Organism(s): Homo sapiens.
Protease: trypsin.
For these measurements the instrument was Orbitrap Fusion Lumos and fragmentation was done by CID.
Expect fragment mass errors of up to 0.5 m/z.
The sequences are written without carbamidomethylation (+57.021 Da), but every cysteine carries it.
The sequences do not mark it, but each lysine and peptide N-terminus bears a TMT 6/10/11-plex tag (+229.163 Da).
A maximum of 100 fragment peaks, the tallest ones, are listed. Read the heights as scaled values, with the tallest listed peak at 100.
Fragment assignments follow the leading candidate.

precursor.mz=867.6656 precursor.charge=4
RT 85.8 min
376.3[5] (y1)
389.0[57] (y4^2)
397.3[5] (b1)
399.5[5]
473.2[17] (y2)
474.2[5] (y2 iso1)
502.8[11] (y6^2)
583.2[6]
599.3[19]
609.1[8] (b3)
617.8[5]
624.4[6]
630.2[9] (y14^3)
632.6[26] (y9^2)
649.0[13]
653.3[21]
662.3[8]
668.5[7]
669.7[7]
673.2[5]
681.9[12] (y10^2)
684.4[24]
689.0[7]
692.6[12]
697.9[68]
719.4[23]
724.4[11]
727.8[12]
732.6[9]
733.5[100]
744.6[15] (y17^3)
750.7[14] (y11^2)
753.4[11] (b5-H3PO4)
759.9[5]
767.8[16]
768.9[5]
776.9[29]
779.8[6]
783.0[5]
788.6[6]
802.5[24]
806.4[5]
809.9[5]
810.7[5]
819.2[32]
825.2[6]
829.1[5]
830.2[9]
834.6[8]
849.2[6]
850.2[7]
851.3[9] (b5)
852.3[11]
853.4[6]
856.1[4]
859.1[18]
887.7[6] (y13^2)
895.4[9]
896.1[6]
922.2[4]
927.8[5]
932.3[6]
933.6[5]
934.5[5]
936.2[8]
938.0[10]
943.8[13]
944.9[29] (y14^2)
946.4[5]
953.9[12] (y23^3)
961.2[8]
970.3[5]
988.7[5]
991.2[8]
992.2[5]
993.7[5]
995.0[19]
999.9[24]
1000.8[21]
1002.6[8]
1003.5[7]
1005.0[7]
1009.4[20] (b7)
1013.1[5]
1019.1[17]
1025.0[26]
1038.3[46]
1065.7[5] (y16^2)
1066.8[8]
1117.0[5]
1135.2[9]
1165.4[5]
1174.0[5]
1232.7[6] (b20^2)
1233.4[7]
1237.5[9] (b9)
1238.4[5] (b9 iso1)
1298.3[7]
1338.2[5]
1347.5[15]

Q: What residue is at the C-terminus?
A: Lysine [K].

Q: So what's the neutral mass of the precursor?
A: The expression (m/z − 1.00728) × 4 evaluates to 3466.633 Da.

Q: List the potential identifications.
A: S[Phospho]PDLEASLDTLENNCHVGSDIDFRPK
Confidence in the match: secure, 98%

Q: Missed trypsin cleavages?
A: None were missed.